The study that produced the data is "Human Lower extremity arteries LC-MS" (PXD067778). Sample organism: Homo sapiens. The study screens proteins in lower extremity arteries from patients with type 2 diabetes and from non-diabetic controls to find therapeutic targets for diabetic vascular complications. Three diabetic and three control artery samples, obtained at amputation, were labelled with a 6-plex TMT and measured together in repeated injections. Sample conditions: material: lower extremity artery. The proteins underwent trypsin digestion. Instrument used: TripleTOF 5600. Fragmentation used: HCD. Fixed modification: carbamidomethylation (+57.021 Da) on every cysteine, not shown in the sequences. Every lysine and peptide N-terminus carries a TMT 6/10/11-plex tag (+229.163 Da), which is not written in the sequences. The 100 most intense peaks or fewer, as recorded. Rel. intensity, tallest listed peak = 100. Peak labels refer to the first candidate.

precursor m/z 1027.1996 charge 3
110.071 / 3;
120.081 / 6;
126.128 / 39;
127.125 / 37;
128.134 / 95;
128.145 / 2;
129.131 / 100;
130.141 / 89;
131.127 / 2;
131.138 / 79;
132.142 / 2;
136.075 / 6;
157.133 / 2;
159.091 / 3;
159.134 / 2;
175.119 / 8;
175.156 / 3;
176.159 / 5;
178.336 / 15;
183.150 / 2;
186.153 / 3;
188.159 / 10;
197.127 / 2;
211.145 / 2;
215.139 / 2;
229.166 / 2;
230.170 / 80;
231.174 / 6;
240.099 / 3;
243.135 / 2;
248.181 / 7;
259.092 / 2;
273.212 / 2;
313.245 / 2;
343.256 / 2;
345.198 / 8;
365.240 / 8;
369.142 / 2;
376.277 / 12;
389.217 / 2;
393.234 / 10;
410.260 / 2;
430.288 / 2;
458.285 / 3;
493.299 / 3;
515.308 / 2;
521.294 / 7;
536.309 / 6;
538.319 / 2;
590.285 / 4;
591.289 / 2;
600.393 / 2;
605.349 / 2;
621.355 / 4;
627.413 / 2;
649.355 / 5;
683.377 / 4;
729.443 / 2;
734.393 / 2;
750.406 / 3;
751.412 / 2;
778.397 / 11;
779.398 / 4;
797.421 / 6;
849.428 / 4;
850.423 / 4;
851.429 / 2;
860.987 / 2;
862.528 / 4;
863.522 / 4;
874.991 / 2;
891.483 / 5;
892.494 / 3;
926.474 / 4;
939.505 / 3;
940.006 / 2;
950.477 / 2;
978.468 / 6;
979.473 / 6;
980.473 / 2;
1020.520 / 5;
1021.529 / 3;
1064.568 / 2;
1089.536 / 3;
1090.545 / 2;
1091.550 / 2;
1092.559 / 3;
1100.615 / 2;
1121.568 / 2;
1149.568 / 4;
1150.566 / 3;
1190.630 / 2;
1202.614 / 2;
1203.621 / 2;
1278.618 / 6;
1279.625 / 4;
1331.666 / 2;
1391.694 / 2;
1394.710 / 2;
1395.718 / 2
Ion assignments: 120.081 -> imm(F); 126.128 -> tag reporter; 127.125 -> tag reporter; 128.134 -> tag reporter; 129.131 -> tag reporter; 130.141 -> tag reporter; 131.138 -> tag reporter; 132.142 -> tag reporter iso1; 136.075 -> imm(Y); 230.170 -> cleaved tag; 231.174 -> cleaved tag iso1; 365.240 -> a1; 376.277 -> y1; 393.234 -> b1; 493.299 -> a2; 521.294 -> b2; 536.309 -> y2; 600.393 -> int(EIK); 621.355 -> a3; 649.355 -> b3; 683.377 -> y3; 729.443 -> int(EEIK); 750.406 -> a4; 751.412 -> a4 iso1; 778.397 -> b4; 779.398 -> b4 iso1; 797.421 -> y4; 874.991 -> b10++; 891.483 -> b5; 892.494 -> b5 iso1; 926.474 -> y5; 939.505 -> b11++; 940.006 -> b11++ iso1; 1020.520 -> b6; 1021.529 -> b6 iso1; 1089.536 -> y6; 1090.545 -> y6 iso1; 1091.550 -> y6 iso2; 1121.568 -> a7; 1149.568 -> b7; 1150.566 -> b7 iso1; 1202.614 -> y7; 1203.621 -> y7 iso1; 1278.618 -> b8; 1279.625 -> b8 iso1; 1331.666 -> y8; 1391.694 -> b9
Call: YQQELEEEIKELYENFCK
Confidence in the match: 99%
Runners-up: n/a
Elemental formula: C130[13C]12H218N27[15N]3O43S; Precursor mass error: -1.9 ppm; Share of listed intensity explained: 80%; Bond coverage: 17 of 17